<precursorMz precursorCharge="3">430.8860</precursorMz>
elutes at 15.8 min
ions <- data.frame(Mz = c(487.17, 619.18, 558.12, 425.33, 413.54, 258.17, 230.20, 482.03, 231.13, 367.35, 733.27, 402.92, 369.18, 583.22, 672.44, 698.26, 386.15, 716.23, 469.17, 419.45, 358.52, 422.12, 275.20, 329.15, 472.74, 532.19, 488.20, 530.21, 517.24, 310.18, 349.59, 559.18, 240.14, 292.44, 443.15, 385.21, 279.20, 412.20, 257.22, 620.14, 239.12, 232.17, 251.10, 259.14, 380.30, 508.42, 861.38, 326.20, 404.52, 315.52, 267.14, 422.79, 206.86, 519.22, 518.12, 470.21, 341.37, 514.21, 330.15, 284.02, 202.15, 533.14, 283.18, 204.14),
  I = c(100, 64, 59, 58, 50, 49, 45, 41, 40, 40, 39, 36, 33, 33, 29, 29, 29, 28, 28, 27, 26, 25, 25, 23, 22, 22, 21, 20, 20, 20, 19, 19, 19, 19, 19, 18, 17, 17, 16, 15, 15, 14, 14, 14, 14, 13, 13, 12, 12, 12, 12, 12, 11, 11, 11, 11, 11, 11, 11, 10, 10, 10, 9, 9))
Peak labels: -
Match: unassigned

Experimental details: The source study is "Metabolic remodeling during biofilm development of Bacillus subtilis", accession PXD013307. The sample originates from Bacillus subtilis subsp. subtilis NCIB 3610 = ATCC 6051 = DSM 10. The sample: strain: NCIB 3610; material: pellicle biofilm cells; time: 32 h. Digestion of the proteins employed trypsin. The fragments were produced by HCD. MS2 resolution: low (0.5 m/z tolerance).